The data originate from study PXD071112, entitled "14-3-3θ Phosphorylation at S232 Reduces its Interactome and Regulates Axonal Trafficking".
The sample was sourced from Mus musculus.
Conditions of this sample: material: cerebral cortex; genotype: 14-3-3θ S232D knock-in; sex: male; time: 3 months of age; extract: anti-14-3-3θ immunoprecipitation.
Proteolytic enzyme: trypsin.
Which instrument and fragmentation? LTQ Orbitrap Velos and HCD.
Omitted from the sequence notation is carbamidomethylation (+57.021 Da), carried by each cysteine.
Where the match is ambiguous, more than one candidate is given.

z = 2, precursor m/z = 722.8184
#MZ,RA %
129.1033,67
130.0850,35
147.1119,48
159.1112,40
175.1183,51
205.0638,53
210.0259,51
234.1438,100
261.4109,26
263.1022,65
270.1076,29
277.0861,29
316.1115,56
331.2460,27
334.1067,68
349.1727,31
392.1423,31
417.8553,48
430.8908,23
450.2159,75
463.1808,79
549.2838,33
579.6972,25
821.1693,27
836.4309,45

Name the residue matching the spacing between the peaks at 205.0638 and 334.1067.
Observed 129.0429, residue mass 129.0426, matched to glutamate (E).

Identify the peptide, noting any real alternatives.
M(ox)GEM(ox)QLSSVTDSK [0.99]

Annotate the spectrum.
234.1438 -> y(2); 450.2159 -> y(4); 334.1067 -> b(3); 129.1033 -> y(1)-H2O; 205.0638 -> b(2); 147.1119 -> y(1); 836.4309 -> y(8); 130.0850 -> y(1)-NH3; 549.2838 -> y(5); 349.1727 -> y(3); 277.0861 -> int EM(ox); 270.1076 -> b(3)-CH4SO

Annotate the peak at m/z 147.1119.
The ion y(1) gives the peak at m/z 147.1119; it corresponds to the last residue (K), charge 1+.

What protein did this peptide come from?
Rho guanine nucleotide exchange factor TIAM1 (Tiam1, Q60610), residues 583 to 595.

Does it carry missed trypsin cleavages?
Zero.